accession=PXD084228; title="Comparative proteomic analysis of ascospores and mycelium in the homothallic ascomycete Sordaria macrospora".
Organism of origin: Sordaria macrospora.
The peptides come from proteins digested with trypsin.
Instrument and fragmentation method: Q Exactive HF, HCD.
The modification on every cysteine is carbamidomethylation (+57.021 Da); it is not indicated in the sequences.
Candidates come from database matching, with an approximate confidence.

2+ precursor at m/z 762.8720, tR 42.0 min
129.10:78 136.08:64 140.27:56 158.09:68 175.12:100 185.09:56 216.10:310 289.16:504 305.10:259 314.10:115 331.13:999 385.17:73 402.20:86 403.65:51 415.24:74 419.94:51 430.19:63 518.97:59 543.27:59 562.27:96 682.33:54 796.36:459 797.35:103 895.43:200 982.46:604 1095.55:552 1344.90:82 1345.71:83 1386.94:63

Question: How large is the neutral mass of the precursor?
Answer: A neutral mass of 1523.729 Da follows from (m/z − 1.00728) × 2.

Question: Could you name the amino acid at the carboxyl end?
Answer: That is arginine (R).

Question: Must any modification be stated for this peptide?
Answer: No, there is none to report.

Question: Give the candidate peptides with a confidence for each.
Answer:
1. TNDVLSVSFSADNR: 99%

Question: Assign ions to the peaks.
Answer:
175.12: y1+
289.16: y2+
796.36: y7+
895.43: y8+
982.46: y9+
1095.55: y10+
216.10: b2+
331.13: b3+
430.19: b4+
543.27: b5+
158.09: y1-NH3+
314.10: b3-NH3+
402.20: a4+

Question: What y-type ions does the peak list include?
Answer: y1, y2, y7, y8, y9 and y10.

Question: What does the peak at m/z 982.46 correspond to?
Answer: mz=982.46; ion=y9+; description=the last 9 residues (SVSFSADNR), charge 1+